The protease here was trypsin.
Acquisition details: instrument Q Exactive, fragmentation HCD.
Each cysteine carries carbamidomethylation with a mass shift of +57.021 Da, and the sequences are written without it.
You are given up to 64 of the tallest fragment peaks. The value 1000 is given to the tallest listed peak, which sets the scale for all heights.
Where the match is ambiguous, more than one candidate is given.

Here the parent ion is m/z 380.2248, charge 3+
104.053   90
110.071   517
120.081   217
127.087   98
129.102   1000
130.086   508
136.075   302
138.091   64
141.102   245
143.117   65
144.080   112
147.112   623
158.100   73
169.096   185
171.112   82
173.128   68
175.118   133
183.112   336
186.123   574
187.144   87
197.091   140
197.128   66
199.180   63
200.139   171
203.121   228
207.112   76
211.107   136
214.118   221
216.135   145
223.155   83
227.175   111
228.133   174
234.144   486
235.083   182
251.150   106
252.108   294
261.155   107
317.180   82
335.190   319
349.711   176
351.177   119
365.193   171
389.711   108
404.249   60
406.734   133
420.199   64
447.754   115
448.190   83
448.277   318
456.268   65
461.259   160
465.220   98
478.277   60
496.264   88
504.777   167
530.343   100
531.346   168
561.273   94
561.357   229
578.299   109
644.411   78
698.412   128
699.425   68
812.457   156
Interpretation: LNVNHILTSK (confidence 99%)
Modifications: none
Monoisotopic mass: 1137.6506 Da
Intensity explained: 66%
Backbone bonds with an ion: 8 of 9
Precursor neutral mass: 1137.653 Da
Peak annotations: H immonium at 110.071, y1-18 at 129.102, y1-17 at 130.086, y1 at 147.112, internal-NV-28 at 186.123, internal-IL-28 at 199.180, a2 at 200.139, b2-17 at 211.107, internal-NV at 214.118, y2-18 at 216.135, internal-HI-28 at 223.155, internal-IL at 227.175, b2 at 228.133, y2 at 234.144, internal-HI at 251.150, internal-NH at 252.108, y3-18 at 317.180, y3 at 335.190, y6^2+ at 349.711, internal-VNH at 351.177, internal-NHI at 365.193, y7^2+ at 406.734, y8-17^2+ at 447.754, y4 at 448.277, y8^2+ at 456.268, internal-NVNH at 465.220, internal-NHIL at 478.277, y9-17^2+ at 504.777, b5-17 at 561.273, y5 at 561.357, b5 at 578.299, y6 at 698.412, y7 at 812.457